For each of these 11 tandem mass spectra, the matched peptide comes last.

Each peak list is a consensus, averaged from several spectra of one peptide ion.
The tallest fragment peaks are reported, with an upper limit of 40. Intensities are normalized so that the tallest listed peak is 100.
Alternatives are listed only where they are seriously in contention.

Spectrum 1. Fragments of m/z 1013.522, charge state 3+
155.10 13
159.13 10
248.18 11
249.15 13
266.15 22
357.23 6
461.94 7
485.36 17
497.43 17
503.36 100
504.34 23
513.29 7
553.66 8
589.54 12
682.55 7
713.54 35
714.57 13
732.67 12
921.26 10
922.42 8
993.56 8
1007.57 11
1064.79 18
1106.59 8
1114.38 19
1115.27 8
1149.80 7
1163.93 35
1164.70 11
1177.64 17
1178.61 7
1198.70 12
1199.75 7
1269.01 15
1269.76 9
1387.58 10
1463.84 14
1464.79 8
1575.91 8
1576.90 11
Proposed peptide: HQC(cam)SPAQLALAWVLHQGDDVVPIPGTTK (prob. 0.99)
Mods: carbamidomethylation on C3
Bonds covered: 15 of 27
Order taken from the database: H1-Q2, C3-S4, P5-L8, H15-Q16, G17-D19, P22-I23, P24-T26, T27-K28
Matched peaks: {"imm(W)": 159.13, "y2": 248.18, "b2-NH3": 249.15, "b2": 266.15, "y7^2": 357.23, "b8^2": 461.94, "y5-H2O": 485.36, "b9^2": 497.43, "y5": 503.36, "y5+i": 504.34, "b4": 513.29, "b11^2": 589.54, "b12^2": 682.55, "y7": 713.54, "y7+i": 714.57, "y14^2": 732.67, "b16^2": 921.26, "b9": 993.56, "b19^2": 1064.79, "b10": 1106.59, "b20^2": 1114.38, "b21^2": 1163.93, "b11": 1177.64, "b11+i": 1178.61, "y12": 1198.70, "y12+i": 1199.75, "b23^2": 1269.01, "y26^2 or b26-H2O^2": 1387.58, "y14": 1463.84, "y14+i": 1464.79, "b14": 1575.91, "y15": 1576.90}

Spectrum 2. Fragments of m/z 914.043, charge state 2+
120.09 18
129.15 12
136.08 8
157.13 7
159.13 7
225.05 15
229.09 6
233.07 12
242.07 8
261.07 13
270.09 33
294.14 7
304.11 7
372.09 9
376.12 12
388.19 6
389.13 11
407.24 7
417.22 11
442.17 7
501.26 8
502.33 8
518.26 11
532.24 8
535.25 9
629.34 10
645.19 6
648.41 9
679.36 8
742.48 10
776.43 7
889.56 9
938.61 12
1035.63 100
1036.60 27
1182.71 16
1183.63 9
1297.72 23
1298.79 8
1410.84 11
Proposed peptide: GVLFIDFPPVLQLQLK (prob. 0.99)
Mods: none
Bonds covered: 11 of 15
Order taken from the database: G1-V2, P9-V10, Q14-K16
Matched peaks: {"imm(F)": 120.09, "a2 or y1-H2O": 129.15, "b2": 157.13, "a3 or y2-H2O": 242.07, "b3": 270.09, "y3": 388.19, "b4": 417.22, "y4": 501.26, "a5": 502.33, "y9^2": 518.26, "y5": 629.34, "b6": 645.19, "y6": 742.48, "b8": 889.56, "y8": 938.61, "y9": 1035.63, "y9+i": 1036.60, "y10": 1182.71, "y10+i": 1183.63, "y11": 1297.72, "y11+i": 1298.79, "y12": 1410.84}

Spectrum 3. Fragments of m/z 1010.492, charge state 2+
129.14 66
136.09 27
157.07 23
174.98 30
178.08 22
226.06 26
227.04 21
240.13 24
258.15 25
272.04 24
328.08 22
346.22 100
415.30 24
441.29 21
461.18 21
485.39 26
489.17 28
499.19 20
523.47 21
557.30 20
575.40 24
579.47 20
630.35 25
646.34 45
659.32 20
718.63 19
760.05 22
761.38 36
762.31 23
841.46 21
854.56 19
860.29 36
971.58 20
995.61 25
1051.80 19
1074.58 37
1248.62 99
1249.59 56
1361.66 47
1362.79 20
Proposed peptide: GVTC(cam)QLISSTLVDANN(deam)GNR (prob. 0.98)
Mods: carbamidomethylation on C4 and deamidation on N16
Bonds covered: 11 of 18
Order taken from the database: G1-V2, C4-L6, T10-L11, G17-R19
Matched peaks: {"a2": 129.14, "b2": 157.07, "b3-H2O": 240.13, "b3": 258.15, "y3": 346.22, "y4": 461.18, "y5-H2O": 557.30, "y5": 575.40, "y6": 646.34, "b6": 659.32, "y7": 761.38, "y7+i": 762.31, "b8-H2O": 841.46, "y8": 860.29, "y10": 1074.58, "y12": 1248.62, "y12+i": 1249.59, "y13": 1361.66, "y13+i": 1362.79}

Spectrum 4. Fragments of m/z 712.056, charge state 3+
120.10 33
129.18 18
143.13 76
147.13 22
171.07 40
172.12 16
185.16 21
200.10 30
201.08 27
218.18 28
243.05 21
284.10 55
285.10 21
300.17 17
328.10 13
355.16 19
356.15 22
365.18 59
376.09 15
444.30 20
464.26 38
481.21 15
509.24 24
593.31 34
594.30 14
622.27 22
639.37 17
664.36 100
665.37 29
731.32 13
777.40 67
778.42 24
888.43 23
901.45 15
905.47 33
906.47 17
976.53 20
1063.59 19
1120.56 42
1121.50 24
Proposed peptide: GILAGNIFDLGSAQLAEVFAK (prob. 0.99)
Mods: none
Bonds covered: 16 of 20
Order taken from the database: G1-I2, G5-I7, F8-D9
Matched peaks: {"imm(F)": 120.10, "a2": 143.13, "y1": 147.13, "b2": 171.07, "y2-H2O": 200.10, "y2": 218.18, "b3": 284.10, "b4": 355.16, "y3": 365.18, "y4": 464.26, "b6-NH3": 509.24, "y5": 593.31, "y5+i": 594.30, "b7-NH3": 622.27, "b7": 639.37, "y6": 664.36, "y6+i": 665.37, "y7": 777.40, "y7+i": 778.42, "y8-NH3": 888.43, "b9": 901.45, "y8": 905.47, "y8+i": 906.47, "y9": 976.53, "y10": 1063.59, "y11": 1120.56, "y11+i": 1121.50}

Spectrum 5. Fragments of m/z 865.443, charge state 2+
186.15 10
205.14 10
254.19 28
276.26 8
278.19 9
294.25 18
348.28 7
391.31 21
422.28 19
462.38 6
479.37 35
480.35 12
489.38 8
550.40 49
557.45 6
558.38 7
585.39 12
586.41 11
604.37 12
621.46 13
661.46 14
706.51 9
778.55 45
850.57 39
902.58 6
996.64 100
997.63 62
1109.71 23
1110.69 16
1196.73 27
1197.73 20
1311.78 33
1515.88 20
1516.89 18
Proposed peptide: ITGFDSLFAVEAGQFK (prob. 0.99)
Mods: none
Bonds covered: 10 of 15
Order taken from the database: I1-T2, G3-F4, F8-A9, V10-E11, F15-K16
Matched peaks: {"b3-H2O": 254.19, "y2-H2O": 276.26, "y2": 294.25, "a4": 391.31, "y3": 422.28, "y4-NH3": 462.38, "y4": 479.37, "y4+i": 480.35, "y5": 550.40, "b6-NH3": 604.37, "b6": 621.46, "y6-H2O": 661.46, "a7": 706.51, "y7": 778.55, "y9": 996.64, "y9+i": 997.63, "y10": 1109.71, "y10+i": 1110.69, "y11": 1196.73, "y11+i": 1197.73, "y12": 1311.78, "y14": 1515.88, "y14+i": 1516.89}

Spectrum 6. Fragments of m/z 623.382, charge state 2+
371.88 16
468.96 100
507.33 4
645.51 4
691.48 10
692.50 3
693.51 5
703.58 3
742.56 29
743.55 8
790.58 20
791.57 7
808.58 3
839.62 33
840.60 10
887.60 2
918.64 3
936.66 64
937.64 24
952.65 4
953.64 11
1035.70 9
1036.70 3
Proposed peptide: IPVPPPGASALVK (prob. 0.99)
Mods: none
Bonds covered: 6 of 12
Order taken from the database: I1-P2, G7-A10, L11-K13
Matched peaks: {"y8^2": 371.88, "y10^2": 468.96, "y7": 645.51, "y8": 742.56, "y8+i": 743.55, "y9": 839.62, "y9+i": 840.60, "b10": 887.60, "y10-H2O": 918.64, "y10": 936.66, "y10+i": 937.64, "y11": 1035.70, "y11+i": 1036.70}

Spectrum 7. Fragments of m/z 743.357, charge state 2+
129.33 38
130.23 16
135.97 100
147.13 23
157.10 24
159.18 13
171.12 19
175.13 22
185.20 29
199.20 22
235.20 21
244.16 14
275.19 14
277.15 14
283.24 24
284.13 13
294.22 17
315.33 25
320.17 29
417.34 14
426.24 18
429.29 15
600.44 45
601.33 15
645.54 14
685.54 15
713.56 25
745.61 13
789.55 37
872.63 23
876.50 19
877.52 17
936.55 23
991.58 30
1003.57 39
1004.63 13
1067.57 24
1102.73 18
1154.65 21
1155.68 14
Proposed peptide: GVYVMM(ox)SGLDLER (prob. 0.90); alternatively GVYVM(ox)MSGLDLER (prob. 0.05)
Same sequence; the site is what is uncertain.
Mods: oxidation on M6
Bonds covered: 8 of 12
Order taken from the database: G1-V2, S7-G8, L9-D10, L11-E12
Matched peaks, taking the likeliest candidate: {"a2": 129.33, "imm(Y)": 135.97, "b2": 157.10, "y1": 175.13, "b3": 320.17, "y3": 417.34, "y5": 645.54, "y7": 789.55, "y8": 936.55, "y9": 1067.57}

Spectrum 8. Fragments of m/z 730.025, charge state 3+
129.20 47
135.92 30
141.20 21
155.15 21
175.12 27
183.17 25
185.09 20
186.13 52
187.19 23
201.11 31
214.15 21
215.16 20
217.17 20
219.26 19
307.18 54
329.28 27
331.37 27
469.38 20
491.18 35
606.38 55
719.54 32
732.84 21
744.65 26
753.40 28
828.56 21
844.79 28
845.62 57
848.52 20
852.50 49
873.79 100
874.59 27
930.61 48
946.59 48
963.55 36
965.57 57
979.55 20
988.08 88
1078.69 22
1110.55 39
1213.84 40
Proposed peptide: GDQSDLHVIIFDEIDAIC(cam)K (prob. 0.99)
Mods: carbamidomethylation on C18
Bonds covered: 10 of 18
Order taken from the database: G1-H7, A16-I17, C18-K19
Matched peaks: {"y1-H2O": 129.20, "b2-H2O": 155.15, "y2": 307.18, "y4": 491.18, "y5": 606.38, "y6": 719.54, "b7": 753.40, "y7": 848.52, "b8": 852.50, "y8": 963.55, "b9": 965.57, "b10": 1078.69, "y9": 1110.55}

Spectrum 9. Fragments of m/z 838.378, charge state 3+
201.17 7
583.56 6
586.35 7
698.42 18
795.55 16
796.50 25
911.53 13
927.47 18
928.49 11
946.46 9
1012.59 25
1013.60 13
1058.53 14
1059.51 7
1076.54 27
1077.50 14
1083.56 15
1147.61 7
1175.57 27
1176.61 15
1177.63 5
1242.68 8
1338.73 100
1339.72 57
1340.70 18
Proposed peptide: GHADGFIC(cam)SMVPGTATDQTQYTR (prob. 0.90)
Mods: carbamidomethylation on C8
Bonds covered: 7 of 22
Order taken from the database: G1-I7, C8-M10, P12-T14, Q18-R23
Matched peaks: {"b7": 698.42, "y6": 796.50, "y7": 911.53, "b9-H2O": 927.47, "b9-H2O+i": 928.49, "y8": 1012.59, "y8+i": 1013.60, "b10": 1076.54, "b10+i": 1077.50, "y9": 1083.56, "a11": 1147.61, "b11": 1175.57, "b11+i": 1176.61, "y12": 1338.73, "y12+i": 1339.72}

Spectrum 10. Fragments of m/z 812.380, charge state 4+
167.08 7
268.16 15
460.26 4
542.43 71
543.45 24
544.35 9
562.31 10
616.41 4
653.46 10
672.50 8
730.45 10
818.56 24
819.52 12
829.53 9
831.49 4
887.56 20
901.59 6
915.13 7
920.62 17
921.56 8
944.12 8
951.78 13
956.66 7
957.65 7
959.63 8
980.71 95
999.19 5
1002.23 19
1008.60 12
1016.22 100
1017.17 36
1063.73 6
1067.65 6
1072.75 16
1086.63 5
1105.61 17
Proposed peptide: GADNFEGQHYHTTDESIGAIPSTFEPAVGAK (prob. 0.90)
Mods: none
Bonds covered: 10 of 30
Order taken from the database: G1-D3, N4-F5, E6-H9, Y10-I17, P21-S22, F24-E25, P26-K31
Matched peaks: {"y9^2": 460.26, "y6": 542.43, "y6+i": 543.45, "b6-H2O": 616.41, "y7-H2O": 653.46, "y8": 818.56, "y9-H2O": 901.59, "y26^3": 915.13, "b17^2": 951.78, "b9": 956.66, "b18^2": 980.71, "y28^3": 1002.23, "b19^2": 1016.22, "b20-H2O^2": 1063.73, "b20^2": 1072.75, "y11-NH3": 1086.63}

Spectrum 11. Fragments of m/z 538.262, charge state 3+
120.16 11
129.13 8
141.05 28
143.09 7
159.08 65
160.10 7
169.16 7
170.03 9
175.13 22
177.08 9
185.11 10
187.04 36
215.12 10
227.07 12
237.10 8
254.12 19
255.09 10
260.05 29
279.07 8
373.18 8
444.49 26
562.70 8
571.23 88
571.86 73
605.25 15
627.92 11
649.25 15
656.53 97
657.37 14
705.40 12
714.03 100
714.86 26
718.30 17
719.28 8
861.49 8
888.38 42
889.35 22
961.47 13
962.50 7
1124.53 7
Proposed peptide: GEDGLPRPPAWMMR (prob. 0.90)
Mods: none
Bonds covered: 6 of 13
Order taken from the database: G1-E2, P6-R7, P8-M13
Matched peaks: {"imm(W)": 159.08, "b2-H2O": 169.16, "y1": 175.13, "b2": 187.04, "y9^2": 571.23, "y4-H2O": 605.25, "y10^2": 627.92, "y11^2": 656.53, "y12^2": 714.03, "y7": 888.38, "y7+i": 889.35, "y9-NH3": 1124.53}

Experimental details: Organism(s): Zea mays. Dissociation method: HCD. Expect fragment mass errors of up to 0.5 m/z.